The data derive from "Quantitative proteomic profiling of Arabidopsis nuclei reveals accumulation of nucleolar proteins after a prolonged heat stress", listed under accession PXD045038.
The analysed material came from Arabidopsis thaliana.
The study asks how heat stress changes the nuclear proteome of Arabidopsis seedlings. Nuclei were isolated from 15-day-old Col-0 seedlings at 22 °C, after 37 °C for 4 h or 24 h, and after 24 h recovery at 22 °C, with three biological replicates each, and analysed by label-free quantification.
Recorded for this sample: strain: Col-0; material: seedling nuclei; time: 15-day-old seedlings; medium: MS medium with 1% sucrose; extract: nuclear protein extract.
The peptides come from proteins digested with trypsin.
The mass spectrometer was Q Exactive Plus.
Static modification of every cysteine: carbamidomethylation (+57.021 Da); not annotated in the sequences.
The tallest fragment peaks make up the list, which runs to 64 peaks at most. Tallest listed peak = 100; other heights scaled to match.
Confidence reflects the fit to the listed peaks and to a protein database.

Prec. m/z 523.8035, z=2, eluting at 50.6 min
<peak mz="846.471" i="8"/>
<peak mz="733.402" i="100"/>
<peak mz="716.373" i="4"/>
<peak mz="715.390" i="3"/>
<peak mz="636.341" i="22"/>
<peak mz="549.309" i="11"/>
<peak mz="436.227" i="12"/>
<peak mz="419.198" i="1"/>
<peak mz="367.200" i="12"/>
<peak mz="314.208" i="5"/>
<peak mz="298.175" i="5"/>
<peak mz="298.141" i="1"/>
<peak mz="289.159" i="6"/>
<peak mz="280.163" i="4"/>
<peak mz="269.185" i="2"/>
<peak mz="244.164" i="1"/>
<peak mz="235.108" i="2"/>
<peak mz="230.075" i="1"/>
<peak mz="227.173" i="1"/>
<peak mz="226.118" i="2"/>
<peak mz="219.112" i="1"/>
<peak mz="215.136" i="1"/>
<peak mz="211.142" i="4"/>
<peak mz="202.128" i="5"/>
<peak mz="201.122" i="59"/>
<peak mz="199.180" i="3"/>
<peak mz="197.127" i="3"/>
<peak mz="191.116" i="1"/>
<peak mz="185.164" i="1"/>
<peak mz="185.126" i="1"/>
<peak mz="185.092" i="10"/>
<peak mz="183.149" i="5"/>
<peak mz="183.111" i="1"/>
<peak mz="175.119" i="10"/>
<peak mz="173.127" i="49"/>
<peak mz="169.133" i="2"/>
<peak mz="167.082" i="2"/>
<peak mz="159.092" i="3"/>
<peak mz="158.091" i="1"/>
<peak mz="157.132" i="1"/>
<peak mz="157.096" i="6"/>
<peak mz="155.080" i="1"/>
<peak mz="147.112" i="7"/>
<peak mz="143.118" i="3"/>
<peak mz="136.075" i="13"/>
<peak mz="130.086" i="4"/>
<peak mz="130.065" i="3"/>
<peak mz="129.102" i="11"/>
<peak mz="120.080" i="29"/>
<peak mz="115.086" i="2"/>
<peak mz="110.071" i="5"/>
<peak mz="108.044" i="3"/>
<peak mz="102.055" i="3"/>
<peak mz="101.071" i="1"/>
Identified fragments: 120.080 [immonium F] | 157.096 [int(PS-CO)] | 158.091 [y1-NH3] | 167.082 [int(PS-H2O)] | 173.127 [a2] | 175.119 [y1] | 183.111 [b2-H2O] | 183.149 [int(IP-CO)] | 185.092 [int(PS)] | 199.180 [int(LI-CO)] | 201.122 [b2] | 202.128 [b2 M+1] | 211.142 [int(IP)] | 227.173 [int(LI)] | 280.163 [int(IPS-H2O)] | 289.159 [y3] | 298.175 [int(IPS)] | 314.208 [b3] | 367.200 [y7^2] | 419.198 [y4-NH3] | 436.227 [y4] | 549.309 [y5] | 636.341 [y6] | 716.373 [y7-NH3] | 846.471 [y8]
Likeliest peptide: SLIPSIFGGR [99%]
PTMs: none
Mass error: +0.4 ppm
Bonds covered: 7 of 9
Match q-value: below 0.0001
Measured neutral mass: 1045.592 Da